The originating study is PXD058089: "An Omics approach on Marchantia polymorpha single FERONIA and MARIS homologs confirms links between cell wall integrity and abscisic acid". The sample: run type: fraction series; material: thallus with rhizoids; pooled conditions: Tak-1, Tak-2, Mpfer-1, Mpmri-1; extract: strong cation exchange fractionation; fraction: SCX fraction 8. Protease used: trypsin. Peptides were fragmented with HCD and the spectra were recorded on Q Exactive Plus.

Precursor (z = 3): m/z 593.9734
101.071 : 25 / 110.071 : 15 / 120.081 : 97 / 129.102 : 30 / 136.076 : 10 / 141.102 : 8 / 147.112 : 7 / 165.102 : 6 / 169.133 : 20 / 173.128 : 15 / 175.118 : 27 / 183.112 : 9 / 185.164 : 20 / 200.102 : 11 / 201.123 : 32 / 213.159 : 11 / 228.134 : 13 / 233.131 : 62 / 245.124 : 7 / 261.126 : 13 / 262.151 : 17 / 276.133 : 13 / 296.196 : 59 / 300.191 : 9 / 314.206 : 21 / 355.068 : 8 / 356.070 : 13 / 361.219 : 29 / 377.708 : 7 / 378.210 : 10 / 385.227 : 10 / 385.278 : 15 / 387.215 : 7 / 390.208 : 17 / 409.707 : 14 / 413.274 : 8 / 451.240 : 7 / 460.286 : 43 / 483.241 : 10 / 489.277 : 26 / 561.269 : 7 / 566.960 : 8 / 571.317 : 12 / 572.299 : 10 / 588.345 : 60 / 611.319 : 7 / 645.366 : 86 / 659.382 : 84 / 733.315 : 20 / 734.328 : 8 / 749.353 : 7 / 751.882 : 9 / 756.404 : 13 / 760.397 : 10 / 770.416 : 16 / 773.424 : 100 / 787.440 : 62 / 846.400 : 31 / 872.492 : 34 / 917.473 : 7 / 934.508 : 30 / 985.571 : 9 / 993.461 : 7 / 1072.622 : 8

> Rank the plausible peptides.
#1 M[Oxidation]IDDKNIFQAQVVSR, 99%

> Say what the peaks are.
imm Q 101.071, imm F 120.081, y1+ 175.118, int QA 200.102, int NI 228.134, a2+ 233.131, y2-NH3+ 245.124, b2+ 261.126, y2+ 262.151, int FQ 276.133, y3+ 361.219, y4+ 460.286, b9++ 561.269, y5-NH3+ 571.317, y5+ 588.345, y11++ 645.366, y6+ 659.382, b6+ 733.315, y13-NH3++ 751.882, y13++ 760.397, y7-NH3+ 770.416, y7+ 787.440, b7+ 846.400, y8-NH3+ 917.473, y8+ 934.508, b8+ 993.461

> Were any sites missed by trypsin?
1, on the C-terminal side of K5.